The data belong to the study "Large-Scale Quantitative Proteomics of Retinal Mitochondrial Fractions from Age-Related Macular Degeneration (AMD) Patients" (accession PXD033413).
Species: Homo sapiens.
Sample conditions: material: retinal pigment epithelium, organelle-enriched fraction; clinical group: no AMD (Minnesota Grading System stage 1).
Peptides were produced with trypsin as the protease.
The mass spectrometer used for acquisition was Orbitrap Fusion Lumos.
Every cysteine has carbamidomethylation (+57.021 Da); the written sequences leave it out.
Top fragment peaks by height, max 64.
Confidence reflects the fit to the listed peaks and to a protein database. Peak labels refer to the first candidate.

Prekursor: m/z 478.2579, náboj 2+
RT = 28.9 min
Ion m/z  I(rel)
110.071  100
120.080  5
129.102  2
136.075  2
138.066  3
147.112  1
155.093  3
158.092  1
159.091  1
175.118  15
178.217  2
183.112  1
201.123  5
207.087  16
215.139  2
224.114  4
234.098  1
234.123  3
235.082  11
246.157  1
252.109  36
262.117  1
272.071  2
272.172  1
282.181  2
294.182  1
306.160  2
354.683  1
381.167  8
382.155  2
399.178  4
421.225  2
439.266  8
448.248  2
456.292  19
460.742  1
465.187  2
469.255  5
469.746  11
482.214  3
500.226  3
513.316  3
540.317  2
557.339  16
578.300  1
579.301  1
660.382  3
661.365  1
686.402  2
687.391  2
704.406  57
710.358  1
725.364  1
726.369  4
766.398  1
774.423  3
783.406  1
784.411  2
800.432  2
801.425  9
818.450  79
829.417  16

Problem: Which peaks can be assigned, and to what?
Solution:
  175.118 y1+
  246.157 y2+
  456.292 y4+
  557.339 y5+
  704.406 y6+
  818.450 y7+
  252.109 b2+
  399.178 b3+
  500.226 b4+
  710.358 b6+
  158.092 y1-NH3+
  439.266 y4-NH3+
  540.317 y5-NH3+
  686.402 y6-H2O+
  801.425 y7-NH3+
  234.098 b2-H2O+
  235.082 b2-NH3+
  381.167 b3-H2O+
  482.214 b4-H2O+
  224.114 a2+
  469.255 parent-H2O++
  469.746 parent-NH3++
  234.123 int NF-CO
  262.117 int NF
  282.181 int PLA
  110.071 immonium H
  120.080 immonium F

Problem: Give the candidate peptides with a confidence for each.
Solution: {"HNFTPLAR": 0.99}

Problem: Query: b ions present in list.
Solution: b2, b3, b4 and b6.

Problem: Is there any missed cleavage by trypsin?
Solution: Count: 0.